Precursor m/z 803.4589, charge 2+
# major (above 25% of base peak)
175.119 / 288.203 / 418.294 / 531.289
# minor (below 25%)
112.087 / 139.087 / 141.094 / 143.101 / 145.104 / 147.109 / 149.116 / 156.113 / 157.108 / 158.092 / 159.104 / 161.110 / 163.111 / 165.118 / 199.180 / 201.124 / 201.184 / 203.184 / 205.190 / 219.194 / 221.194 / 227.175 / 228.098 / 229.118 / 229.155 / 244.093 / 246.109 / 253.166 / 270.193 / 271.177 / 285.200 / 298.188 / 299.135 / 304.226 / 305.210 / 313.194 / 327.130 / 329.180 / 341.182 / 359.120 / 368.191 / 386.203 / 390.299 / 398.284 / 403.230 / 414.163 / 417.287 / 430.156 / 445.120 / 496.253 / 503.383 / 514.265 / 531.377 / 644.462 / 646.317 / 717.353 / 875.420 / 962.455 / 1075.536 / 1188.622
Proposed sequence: [iTRAQ8plex]-LLLSGTADGADLR (99%)
Modified residues: an iTRAQ 8-plex tag on the N-terminus | Calculated mass: 1604.9040 Da | Mass error: -0.5 ppm | Intensity explained: 74% | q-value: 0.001 | Protein: Ankyrin repeat domain-containing protein 17 (Ankrd17, A0A8I6AAR9) | Measured neutral mass: 1604.903 Da
Assigned peaks:
- immonium R-NH3, 112.087
- y1-H2O+, 157.108
- y1-NH3+, 158.092
- y1+, 175.119
- int. LL-CO, 199.180
- int. LS, 201.124
- int. LL, 227.175
- int. SGT-H2O, 228.098
- int. DL, 229.118
- int. ADG, 244.093
- int. SGT, 246.109
- y2-H2O+, 270.193
- y2-NH3+, 271.177
- y2+, 288.203
- whole tag, 305.210
- int. DGAD, 359.120
- y3-NH3+, 386.203
- a1+, 390.299
- y3+, 403.230
- b1+, 418.294
- a2+, 503.383
- y5-NH3+, 514.265
- y5+, 531.289
- b2+, 531.377
- b3+, 644.462
- y6+, 646.317
- y7+, 717.353
- y9+, 875.420
- y10+, 962.455
- y11+, 1075.536
- y12+, 1188.622

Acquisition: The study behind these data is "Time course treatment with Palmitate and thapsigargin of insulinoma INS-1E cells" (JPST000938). The sample was sourced from Rattus rattus. Experimental condition: material: INS-1E insulinoma cells; strain: INS-1E. Proteins were digested with trypsin. MS2 spectra: HCD, acquired on LTQ Orbitrap Velos.